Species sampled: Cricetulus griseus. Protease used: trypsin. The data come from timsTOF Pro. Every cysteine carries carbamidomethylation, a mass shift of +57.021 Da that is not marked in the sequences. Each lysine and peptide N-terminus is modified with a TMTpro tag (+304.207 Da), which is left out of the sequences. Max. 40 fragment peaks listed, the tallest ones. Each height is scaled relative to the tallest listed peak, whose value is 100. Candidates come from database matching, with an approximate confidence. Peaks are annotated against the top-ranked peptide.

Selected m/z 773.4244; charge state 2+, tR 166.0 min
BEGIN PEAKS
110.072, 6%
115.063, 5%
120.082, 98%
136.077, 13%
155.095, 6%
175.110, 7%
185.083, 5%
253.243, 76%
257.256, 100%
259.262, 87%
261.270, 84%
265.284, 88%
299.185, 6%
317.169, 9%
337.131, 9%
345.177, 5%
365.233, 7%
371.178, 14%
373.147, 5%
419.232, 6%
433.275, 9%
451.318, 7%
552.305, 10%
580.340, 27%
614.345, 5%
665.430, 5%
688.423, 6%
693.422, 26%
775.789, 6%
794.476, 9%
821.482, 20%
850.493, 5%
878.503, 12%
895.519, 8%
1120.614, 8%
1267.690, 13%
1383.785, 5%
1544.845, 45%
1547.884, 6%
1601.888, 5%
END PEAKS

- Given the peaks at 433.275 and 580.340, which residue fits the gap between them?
  The gap amounts to 147.065; the matching residue is phenylalanine (F) at residue mass 147.068.

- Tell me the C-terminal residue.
  L/I = leucine or isoleucine.

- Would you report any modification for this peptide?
  None to report.

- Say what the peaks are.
  b1 +Q 433.275; b2 +F 580.340; b3 +L 693.422; b4 +Q 821.482; b5 +G 878.503; b7 +QN 1120.614; b8 +F 1267.690; a3 665.430; imm. F 120.082

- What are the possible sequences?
  QFLQGQNFFL - confident

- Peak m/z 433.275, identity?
  At m/z 433.275: b1, corresponding to the first residue (Q), charge 1+.

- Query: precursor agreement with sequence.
  Since the calculated m/z is 773.4229, the error works out to +2.0 ppm.

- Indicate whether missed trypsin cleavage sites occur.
  No missed cleavages.

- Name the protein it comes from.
  alpha-mannosidase (I79_003606, G3H0F1), residues 375 to 384 (other genes whose proteins hold it: 1).